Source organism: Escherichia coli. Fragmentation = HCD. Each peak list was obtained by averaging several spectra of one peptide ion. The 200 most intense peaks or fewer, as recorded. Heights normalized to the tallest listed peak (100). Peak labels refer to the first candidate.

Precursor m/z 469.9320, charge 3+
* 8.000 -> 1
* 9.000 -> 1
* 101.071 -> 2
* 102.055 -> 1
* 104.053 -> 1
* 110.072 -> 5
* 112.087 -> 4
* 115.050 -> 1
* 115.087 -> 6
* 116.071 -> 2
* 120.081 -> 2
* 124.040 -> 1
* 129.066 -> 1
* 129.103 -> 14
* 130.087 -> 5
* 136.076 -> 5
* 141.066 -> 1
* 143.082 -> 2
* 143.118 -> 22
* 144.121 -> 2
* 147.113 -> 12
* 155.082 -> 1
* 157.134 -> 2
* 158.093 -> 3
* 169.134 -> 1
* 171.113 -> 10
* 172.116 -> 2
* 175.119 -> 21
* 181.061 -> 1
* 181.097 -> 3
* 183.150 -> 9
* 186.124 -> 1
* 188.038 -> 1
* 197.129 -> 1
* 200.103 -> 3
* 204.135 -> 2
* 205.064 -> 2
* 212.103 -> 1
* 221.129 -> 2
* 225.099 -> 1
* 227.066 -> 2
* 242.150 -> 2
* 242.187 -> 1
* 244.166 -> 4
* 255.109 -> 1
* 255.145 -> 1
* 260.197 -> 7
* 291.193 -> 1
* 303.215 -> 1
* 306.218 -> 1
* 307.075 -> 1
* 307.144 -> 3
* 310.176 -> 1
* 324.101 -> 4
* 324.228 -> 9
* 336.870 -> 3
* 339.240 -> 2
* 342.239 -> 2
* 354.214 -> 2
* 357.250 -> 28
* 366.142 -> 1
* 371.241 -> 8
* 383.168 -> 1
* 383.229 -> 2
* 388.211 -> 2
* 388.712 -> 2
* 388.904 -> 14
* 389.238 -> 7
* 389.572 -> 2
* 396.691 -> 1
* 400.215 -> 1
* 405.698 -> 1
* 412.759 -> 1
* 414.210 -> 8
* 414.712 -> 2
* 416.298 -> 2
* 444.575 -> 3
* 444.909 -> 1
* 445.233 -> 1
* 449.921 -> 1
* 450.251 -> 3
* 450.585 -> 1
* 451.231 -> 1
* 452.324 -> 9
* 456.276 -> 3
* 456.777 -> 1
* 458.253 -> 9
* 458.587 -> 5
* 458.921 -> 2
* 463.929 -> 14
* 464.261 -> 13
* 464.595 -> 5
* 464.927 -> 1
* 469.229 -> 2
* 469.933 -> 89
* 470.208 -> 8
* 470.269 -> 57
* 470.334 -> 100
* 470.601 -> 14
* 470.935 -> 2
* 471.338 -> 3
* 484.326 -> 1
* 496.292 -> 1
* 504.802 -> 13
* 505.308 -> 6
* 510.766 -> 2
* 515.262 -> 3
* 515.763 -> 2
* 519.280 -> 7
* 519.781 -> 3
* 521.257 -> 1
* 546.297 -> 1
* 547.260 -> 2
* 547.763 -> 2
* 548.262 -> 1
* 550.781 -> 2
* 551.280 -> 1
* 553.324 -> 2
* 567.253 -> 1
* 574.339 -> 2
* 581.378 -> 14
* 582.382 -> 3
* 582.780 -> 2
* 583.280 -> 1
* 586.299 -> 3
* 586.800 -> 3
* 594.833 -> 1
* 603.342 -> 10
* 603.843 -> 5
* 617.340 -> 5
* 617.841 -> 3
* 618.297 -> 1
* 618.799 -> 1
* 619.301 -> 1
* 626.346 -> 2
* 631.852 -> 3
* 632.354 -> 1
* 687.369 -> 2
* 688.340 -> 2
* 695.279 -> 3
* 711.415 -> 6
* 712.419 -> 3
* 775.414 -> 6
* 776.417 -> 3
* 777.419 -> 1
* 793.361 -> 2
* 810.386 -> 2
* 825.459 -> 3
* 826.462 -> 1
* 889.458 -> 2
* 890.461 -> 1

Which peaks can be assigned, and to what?
175.119 [y1+] | 371.241 [y3+] | 186.124 [y3++] | 484.326 [y4+] | 581.378 [y5+] | 291.193 [y5++] | 412.759 [y7++] | 456.276 [y8++] | 504.802 [y9++] | 336.870 [y9+++] | 388.904 [y10+++] | 414.210 [b7++] | 519.280 [b9++] | 617.340 [b11++] | 158.093 [y1-NH3+] | 354.214 [y3-NH3+] | 496.292 [y9-NH3++] | 574.339 [y10-NH3++] | 631.852 [y11-NH3++] | 227.066 [b2-NH3+] | 383.168 [b3-NH3+] | 567.253 [b5-NH3+] | 810.386 [b7-NH3+] | 405.698 [b7-NH3++] | 510.766 [b9-NH3++] | 101.071 [a1+] | 463.929 [parent-H2O+++] | 469.933 [parent+++] | 112.087 [imm R-NH3] | 389.238 [y10+++ M+1] | 389.572 [y10+++ M+2] | 414.712 [b7++ M+1] | 456.777 [y8++ M+1] | 464.261 [parent-H2O+++ M+1] | 464.595 [parent-H2O+++ M+2] | 464.927 [parent-H2O+++ M+3] | 470.269 [parent+++ M+1] | 470.601 [parent+++ M+2] | 470.935 [parent+++ M+3] | 505.308 [y9++ M+1] | 519.781 [b9++ M+1] | 582.382 [y5+ M+1] | 617.841 [b11++ M+1] | 632.354 [y11-NH3++ M+1]

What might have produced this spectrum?
QDRPSSRPLPVR - 99%